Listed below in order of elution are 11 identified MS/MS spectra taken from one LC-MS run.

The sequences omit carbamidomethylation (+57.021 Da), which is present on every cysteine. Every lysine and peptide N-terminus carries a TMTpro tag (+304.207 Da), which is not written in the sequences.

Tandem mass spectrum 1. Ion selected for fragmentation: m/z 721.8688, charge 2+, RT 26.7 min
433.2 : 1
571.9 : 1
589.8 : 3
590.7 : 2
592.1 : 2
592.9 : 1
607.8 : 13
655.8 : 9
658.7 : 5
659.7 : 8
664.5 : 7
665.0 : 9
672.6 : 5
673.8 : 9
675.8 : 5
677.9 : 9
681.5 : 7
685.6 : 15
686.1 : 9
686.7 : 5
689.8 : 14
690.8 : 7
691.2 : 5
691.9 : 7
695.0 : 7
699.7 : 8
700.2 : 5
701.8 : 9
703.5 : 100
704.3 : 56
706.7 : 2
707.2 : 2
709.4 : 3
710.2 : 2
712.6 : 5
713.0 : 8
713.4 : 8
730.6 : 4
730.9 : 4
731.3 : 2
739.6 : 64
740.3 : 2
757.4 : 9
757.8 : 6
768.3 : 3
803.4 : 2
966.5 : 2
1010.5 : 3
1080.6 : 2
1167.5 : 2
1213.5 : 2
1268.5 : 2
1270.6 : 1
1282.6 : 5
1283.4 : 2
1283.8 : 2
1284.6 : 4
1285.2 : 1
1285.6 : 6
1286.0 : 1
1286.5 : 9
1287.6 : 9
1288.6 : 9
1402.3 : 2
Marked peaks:
- y6, 768.3
- y8 +NQ, 1010.5
- b5, 966.5
- b6 +N, 1080.6
- precursor-H2O++, 713.0
Sequences that fit:
1) QNQQYNSTR (prob. 90%)
Modified residues: only the fixed ones
Chemical formula: C53[13C]7H96N18[15N]2O21
Calculated mass: 1441.7234 Da
Intensity explained: 3%
Measured neutral mass: 1441.723 Da

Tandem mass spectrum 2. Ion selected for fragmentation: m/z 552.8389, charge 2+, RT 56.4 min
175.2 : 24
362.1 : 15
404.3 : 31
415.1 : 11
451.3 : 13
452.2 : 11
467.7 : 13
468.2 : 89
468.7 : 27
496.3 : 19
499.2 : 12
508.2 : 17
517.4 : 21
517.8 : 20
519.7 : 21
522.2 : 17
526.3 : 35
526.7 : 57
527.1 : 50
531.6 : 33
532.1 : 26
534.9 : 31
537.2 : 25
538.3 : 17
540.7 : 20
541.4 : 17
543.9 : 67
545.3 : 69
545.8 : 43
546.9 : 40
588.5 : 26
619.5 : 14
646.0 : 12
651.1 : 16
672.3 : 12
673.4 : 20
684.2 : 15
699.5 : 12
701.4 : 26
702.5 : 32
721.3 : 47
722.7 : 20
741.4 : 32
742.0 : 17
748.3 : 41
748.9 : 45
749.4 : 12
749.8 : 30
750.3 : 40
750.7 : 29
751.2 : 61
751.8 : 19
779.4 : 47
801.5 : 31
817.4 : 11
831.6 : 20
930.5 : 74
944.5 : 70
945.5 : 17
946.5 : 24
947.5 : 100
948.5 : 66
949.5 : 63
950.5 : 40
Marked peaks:
- y1 +R, 175.2
- y6, 701.4
- b1 +V, 404.3
- b2 +L, 517.4
- b4 +AN, 702.5
- b5 +V, 801.5
- b6 +E, 930.5
- y4-H2O or b2-H2O, 499.2
- b3 or y5, 588.5
- precursor-H2O++, 543.9
Sequences that fit:
1) VLANVER (prob. 90%)
Modified residues: only the fixed ones
Chemical formula: C42[13C]7H86N12[15N]2O14
Calculated mass: 1103.6623 Da
Intensity explained: 17%
Measured neutral mass: 1103.663 Da

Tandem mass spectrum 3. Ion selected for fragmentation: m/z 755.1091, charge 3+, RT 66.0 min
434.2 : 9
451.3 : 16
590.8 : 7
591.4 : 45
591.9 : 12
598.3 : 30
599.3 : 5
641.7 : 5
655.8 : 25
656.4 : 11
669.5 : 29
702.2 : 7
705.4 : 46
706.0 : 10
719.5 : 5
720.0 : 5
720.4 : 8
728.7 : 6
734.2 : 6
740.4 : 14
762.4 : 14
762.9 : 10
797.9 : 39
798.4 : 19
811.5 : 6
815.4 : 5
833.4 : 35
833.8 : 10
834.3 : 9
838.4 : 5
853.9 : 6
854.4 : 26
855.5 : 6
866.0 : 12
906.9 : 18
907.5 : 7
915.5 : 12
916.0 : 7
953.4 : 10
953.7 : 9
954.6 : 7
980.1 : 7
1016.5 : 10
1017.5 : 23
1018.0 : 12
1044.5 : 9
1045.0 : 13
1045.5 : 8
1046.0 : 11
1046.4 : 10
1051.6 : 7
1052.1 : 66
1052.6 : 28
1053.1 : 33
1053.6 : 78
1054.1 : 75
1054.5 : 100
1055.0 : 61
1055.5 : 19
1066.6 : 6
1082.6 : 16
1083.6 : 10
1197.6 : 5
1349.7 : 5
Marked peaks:
- y1 +K, 451.3
- y2 +F, 598.3
- y3 +A, 669.5
- y4 +A, 740.4
- y5 +N, 854.4
- y6 +V, 953.4
- y7 +E, 1082.6
- y8 +D, 1197.6
- y9++ +K, 815.4
- y10++ +T, 866.0
- y11++ +V, 915.5
- b1 +E, 434.2
- b4 +VTK, 1066.6
- b5++ +D, 591.4
- b6++ +E, 655.8
- b7++ +V, 705.4
- b8++ +N, 762.4
- b9++ +A, 797.9
- b10++ +A, 833.4
- y5 isotope, 855.5
- y7 isotope, 1083.6
Sequences that fit:
1) EVTKDEVNAAFK (prob. 99%)
Modified residues: only the fixed ones
Chemical formula: C83[13C]21H170N18[15N]6O30
Calculated mass: 2262.3041 Da
Intensity explained: 35%
Measured neutral mass: 2262.305 Da

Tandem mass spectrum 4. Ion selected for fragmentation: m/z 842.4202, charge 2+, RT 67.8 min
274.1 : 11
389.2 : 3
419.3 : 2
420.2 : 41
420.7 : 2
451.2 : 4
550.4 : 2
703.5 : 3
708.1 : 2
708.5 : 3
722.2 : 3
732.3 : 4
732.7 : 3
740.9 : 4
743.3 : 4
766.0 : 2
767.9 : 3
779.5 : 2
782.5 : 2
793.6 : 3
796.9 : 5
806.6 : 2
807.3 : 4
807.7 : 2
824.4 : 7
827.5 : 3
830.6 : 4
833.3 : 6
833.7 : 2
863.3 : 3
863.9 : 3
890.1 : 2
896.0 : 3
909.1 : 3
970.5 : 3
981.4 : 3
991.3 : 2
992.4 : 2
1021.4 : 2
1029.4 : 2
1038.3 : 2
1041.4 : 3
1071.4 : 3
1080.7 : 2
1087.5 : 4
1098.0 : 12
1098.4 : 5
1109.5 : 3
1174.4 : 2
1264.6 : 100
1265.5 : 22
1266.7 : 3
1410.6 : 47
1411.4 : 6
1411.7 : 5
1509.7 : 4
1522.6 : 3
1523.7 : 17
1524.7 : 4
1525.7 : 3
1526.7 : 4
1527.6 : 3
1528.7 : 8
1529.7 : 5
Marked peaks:
- y2 +VR, 274.1
- y3 +D, 389.2
- y6 +FGE, 722.2
- y8 +CV, 981.4
- y11 +PSV, 1264.6
- b1 +D, 420.2
- b4 +PSV, 703.5
- b5 +C, 863.3
- b7 +VF, 1109.5
- b10 +GED, 1410.6
- b11 +V, 1509.7
- y11 isotope, 1265.5
Sequences that fit:
1) DPSVCVFGEDVR (prob. 99%)
Modified residues: only the fixed ones
Chemical formula: C66[13C]7H115N17[15N]2O24S
Calculated mass: 1682.8259 Da
Intensity explained: 55%
Measured neutral mass: 1682.826 Da

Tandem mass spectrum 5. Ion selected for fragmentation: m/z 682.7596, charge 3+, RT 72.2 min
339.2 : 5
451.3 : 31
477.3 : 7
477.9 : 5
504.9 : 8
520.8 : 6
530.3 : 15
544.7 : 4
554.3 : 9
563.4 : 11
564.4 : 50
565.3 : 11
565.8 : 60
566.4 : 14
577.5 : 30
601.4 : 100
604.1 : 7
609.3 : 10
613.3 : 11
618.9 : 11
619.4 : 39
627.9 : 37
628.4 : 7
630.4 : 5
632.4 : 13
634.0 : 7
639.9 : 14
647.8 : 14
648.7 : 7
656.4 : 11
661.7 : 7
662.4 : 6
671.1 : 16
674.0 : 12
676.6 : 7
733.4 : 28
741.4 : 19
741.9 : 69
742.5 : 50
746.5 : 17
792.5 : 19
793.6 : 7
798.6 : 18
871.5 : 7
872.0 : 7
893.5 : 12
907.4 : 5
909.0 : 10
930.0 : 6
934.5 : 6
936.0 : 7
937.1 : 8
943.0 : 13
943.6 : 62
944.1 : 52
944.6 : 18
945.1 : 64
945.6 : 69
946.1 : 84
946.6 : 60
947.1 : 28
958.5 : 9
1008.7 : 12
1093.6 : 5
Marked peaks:
- y1 +K, 451.3
- y2 +L, 564.4
- y4 +LD, 792.5
- y5 +T, 893.5
- y7 +SL, 1093.6
- b3++ +SKE, 477.3
- b4++ +S, 520.8
- b5++ +L, 577.5
- b6++ +T, 627.9
- b8++ +LD, 741.9
- b9++ +L, 798.6
- y3-NH3, 662.4
- b6-H2O++, 618.9
- y2 isotope, 565.3
- y4 isotope, 793.6
Sequences that fit:
1) SKESLTLDLK (prob. 99%)
Modified residues: only the fixed ones
Chemical formula: C73[13C]21H163N15[15N]6O27
Calculated mass: 2045.2554 Da
Intensity explained: 23%
Measured neutral mass: 2045.257 Da

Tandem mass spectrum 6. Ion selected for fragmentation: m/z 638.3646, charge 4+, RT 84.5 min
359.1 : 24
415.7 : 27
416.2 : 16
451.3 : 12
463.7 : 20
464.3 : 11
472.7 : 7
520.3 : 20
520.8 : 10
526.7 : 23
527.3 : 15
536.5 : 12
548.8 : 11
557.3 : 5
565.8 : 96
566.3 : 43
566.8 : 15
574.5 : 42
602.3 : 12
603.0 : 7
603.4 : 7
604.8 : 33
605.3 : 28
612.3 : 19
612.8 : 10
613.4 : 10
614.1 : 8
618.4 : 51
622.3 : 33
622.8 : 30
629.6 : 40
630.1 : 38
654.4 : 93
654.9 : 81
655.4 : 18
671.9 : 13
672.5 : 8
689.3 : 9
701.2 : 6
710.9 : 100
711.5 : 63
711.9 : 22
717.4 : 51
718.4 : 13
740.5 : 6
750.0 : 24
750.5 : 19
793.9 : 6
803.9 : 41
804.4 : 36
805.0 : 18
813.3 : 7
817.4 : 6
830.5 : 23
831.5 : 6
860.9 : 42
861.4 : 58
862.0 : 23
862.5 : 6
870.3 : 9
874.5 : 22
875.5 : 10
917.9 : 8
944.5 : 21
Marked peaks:
- y1 +K, 451.3
- y8++, 654.4
- y9++ +I, 710.9
- y10++ +W, 803.9
- y10+++, 536.5
- y11++ +N, 861.4
- y11+++, 574.5
- y12++ +I, 917.9
- y12+++, 612.3
- b3 +QGQ, 618.4
- b4 +V, 717.4
- b5 +I, 830.5
- b6 +N, 944.5
- b8++ +WI, 622.3
- b9++ +V, 671.9
- b10++ +R, 750.0
- b4 isotope, 718.4
- b5 isotope, 831.5
Sequences that fit:
1) QGQVINWIVRPIDM[Oxidation]EK (prob. 99%)
Modified residues: oxidation on M14
Chemical formula: C102[13C]14H190N26[15N]4O31S
Calculated mass: 2549.4285 Da
Intensity explained: 39%
Measured neutral mass: 2549.429 Da

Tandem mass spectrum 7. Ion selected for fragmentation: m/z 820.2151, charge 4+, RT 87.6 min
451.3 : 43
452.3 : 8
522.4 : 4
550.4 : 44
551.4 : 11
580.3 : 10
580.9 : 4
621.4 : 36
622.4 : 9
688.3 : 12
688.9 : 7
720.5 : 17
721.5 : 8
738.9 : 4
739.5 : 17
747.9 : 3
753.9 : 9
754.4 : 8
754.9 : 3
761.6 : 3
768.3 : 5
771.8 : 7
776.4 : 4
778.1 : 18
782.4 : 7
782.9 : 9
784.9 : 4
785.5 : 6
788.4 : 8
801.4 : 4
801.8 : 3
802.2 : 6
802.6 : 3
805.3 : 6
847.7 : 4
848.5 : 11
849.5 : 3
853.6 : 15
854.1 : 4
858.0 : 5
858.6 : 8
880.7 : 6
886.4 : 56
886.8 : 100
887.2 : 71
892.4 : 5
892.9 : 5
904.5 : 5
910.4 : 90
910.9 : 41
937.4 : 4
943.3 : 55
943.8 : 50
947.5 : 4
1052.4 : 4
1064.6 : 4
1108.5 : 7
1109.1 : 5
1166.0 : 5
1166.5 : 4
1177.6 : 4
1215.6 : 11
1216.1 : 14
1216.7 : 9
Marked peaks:
- y1 +K, 451.3
- y2 +V, 550.4
- y3 +A, 621.4
- y4 +V, 720.5
- y5 +Q, 848.5
- y10++, 858.0
- y11++ +G, 886.8
- y12++ +L, 943.3
- y16+++, 778.1
- b6, 947.5
- b8 +TE, 1177.6
- b11++ +SEL, 753.9
- b12++ +G, 782.4
- b15++ +GYK, 1108.5
- b17++ +DV, 1216.1
- y1 isotope, 452.3
- y2 isotope, 551.4
- y3 isotope, 622.4
- y4 isotope, 721.5
- y5 isotope, 849.5
Sequences that fit:
1) TEIIDATESELGGYKDVQVAVK (prob. 99%)
Modified residues: only the fixed ones
Chemical formula: C127[13C]21H244N28[15N]6O47
Calculated mass: 3276.8275 Da
Intensity explained: 43%
Measured neutral mass: 3276.831 Da

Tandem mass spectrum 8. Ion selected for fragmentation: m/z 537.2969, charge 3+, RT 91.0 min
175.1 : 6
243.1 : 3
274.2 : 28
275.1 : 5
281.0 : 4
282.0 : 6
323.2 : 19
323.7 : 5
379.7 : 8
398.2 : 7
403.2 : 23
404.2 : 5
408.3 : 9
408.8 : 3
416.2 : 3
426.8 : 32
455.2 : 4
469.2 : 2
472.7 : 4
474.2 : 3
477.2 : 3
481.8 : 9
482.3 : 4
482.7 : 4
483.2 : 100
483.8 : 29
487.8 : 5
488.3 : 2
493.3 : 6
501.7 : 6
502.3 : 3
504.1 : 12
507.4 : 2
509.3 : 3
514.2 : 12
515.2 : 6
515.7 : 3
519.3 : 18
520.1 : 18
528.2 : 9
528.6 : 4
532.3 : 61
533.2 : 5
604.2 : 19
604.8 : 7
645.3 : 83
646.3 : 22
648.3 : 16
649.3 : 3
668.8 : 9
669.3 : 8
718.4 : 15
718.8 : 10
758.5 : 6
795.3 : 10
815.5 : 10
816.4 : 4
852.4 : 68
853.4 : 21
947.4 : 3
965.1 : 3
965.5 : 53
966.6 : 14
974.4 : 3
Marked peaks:
- y1 +R, 175.1
- y2 +V, 274.2
- y3 +E, 403.2
- y4 +E, 532.3
- y5 +I, 645.3
- y5++, 323.2
- y6 +L, 758.5
- y6++, 379.7
- y7 +G, 815.5
- y7++, 408.3
- y8++ +F, 481.8
- b3 +DLD, 648.3
- b4 +F, 795.3
- b5 +G, 852.4
- b5++, 426.8
- b6 +L, 965.5
- b6++, 483.2
- b8++ +IE, 604.2
- b9++ +E, 668.8
- b10++ +V, 718.4
- y4-H2O, 514.2
- y3 isotope, 404.2
- y5 isotope, 646.3
- b3 isotope, 649.3
- y7 isotope, 816.4
- b5 isotope, 853.4
- b6 isotope, 966.6
Sequences that fit:
1) DLDFGLIEEVR (prob. 99%)
Modified residues: only the fixed ones
Chemical formula: C66[13C]7H117N15[15N]2O23
Calculated mass: 1608.8684 Da
Intensity explained: 75%
Measured neutral mass: 1608.869 Da

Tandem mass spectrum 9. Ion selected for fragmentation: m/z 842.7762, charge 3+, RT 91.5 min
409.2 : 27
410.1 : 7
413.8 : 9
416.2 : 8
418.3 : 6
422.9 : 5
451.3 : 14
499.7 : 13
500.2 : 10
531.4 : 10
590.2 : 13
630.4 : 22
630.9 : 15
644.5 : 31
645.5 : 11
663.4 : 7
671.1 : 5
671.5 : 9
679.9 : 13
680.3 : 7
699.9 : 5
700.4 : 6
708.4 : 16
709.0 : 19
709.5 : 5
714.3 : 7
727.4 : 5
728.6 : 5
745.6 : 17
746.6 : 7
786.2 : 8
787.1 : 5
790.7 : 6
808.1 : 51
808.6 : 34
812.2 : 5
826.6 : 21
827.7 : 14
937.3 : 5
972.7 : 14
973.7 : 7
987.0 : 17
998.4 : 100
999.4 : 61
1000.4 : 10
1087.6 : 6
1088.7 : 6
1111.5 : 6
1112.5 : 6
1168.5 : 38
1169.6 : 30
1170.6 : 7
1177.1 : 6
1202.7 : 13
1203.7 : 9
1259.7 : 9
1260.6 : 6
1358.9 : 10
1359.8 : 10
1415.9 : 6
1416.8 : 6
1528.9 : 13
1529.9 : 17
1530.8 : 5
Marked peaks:
- y3 +PHR, 409.2
- y6 +DFD, 786.2
- y7++ +D, 451.3
- y8 +P, 998.4
- y8++, 499.7
- y9 +L, 1111.5
- y10 +G, 1168.5
- b1 +L, 418.3
- b2 +L, 531.4
- b3 +I, 644.5
- b4 +T, 745.6
- b6 +VQ, 972.7
- b7 +D, 1087.6
- b8 +D, 1202.7
- b9 +G, 1259.7
- b9++, 630.4
- b10 +V, 1358.9
- b10++, 679.9
- b11 +G, 1415.9
- b11++, 708.4
- b12 +L, 1528.9
- b4-H2O, 727.4
- b5-H2O, 826.6
- b10-H2O++, 671.1
- y3 isotope, 410.1
- b3 isotope, 645.5
- b4 isotope, 746.6
- y6 isotope, 787.1
- b5-H2O isotope, 827.7
- b6 isotope, 973.7
- y8 isotope, 999.4
- b7 isotope, 1088.7
- y10 isotope, 1169.6
- b8 isotope, 1203.7
- b9 isotope, 1260.6
- b10 isotope, 1359.8
- b11 isotope, 1416.8
Sequences that fit:
1) LLITVQDDGVGLPDDFDPHR (prob. 99%)
Modified residues: only the fixed ones
Chemical formula: C106[13C]7H177N27[15N]2O36
Calculated mass: 2525.3087 Da
Intensity explained: 67%
Measured neutral mass: 2525.307 Da

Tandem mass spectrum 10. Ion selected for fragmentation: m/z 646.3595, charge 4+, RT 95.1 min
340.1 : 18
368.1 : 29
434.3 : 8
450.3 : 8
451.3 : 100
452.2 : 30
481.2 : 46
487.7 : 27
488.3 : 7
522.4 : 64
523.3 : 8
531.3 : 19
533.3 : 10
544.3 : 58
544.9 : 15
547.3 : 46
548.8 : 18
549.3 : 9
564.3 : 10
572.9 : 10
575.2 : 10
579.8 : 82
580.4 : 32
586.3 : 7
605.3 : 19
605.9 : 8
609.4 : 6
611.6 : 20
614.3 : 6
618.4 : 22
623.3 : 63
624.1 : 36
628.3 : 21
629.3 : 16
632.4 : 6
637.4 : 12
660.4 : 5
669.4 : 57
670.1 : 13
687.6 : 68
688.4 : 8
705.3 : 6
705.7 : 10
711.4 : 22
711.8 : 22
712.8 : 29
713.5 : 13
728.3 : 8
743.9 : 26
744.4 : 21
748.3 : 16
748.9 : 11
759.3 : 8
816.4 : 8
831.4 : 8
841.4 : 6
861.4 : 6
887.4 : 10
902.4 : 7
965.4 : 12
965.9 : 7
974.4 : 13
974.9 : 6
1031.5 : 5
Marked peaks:
- y1 +K, 451.3
- y2 +A, 522.4
- y8++, 548.8
- y9++ +L, 605.3
- y11++ +GA, 669.4
- y12++ +S, 712.8
- y13++ +A, 748.3
- b10++, 623.3
- b12++ +GA, 687.6
- b13++ +L, 743.9
- b16++ +DDS, 902.4
- y3-NH3, 618.4
- y11-H2O++, 660.4
- b10-H2O++, 614.3
- b7 or b18++, 974.4
- y1 isotope, 452.2
- y2 isotope, 523.3
Sequences that fit:
1) AGAIDELLASGALDDSSGLAK (prob. 90%)
Modified residues: only the fixed ones
Chemical formula: C99[13C]14H190N24[15N]4O39
Calculated mass: 2581.4096 Da
Intensity explained: 41%
Measured neutral mass: 2581.409 Da

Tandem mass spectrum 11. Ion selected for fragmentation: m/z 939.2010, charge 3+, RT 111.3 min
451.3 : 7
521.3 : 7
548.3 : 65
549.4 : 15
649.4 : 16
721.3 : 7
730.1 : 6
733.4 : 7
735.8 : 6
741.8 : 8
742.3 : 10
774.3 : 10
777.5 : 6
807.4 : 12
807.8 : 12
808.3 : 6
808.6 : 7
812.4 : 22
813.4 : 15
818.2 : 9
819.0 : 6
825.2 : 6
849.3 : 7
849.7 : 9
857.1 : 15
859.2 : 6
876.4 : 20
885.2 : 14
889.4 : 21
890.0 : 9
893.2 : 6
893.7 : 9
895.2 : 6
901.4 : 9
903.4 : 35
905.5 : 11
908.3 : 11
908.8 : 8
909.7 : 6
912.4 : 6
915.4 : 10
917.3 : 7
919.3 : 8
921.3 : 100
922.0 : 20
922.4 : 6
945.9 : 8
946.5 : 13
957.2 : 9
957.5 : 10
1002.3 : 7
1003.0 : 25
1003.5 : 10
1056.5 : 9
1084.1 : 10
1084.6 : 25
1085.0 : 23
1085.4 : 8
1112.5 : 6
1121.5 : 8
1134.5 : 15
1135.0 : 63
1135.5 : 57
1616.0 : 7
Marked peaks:
- y1 +K, 451.3
- y2 +P, 548.3
- y3 +T, 649.4
- y4 +Y, 812.4
- y17++, 1135.5
- b3 +ELW, 733.4
- b6 +PLI, 1056.5
- b11++, 807.4
- b12++ +Y, 889.4
- b14++ +GG, 946.5
- b15++ +L, 1003.0
- b16++ +Y, 1084.1
- b17++ +T, 1134.5
- b10-H2O++, 741.8
- y2 isotope, 549.4
- y4 isotope, 813.4
Sequences that fit:
1) ELWPLIDESLLYGGLYTPK (prob. 90%)
Modified residues: only the fixed ones
Chemical formula: C122[13C]14H209N23[15N]4O36
Calculated mass: 2814.5705 Da
Intensity explained: 34%
Measured neutral mass: 2814.581 Da

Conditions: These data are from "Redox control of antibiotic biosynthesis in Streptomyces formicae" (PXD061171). Taxon: Streptomyces formicae. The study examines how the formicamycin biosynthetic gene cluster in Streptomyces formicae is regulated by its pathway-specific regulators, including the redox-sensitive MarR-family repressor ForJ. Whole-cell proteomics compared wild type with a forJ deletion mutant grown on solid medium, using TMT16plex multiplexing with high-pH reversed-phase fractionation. Experimental condition: material: whole-cell biomass; medium: SFM agar; time: 5 days growth. Proteins were subjected to digestion with trypsin. Spectra were acquired by CID fragmentation; the instrument was Orbitrap Eclipse. Low-resolution MS/MS; allow 0.5 m/z on fragment masses.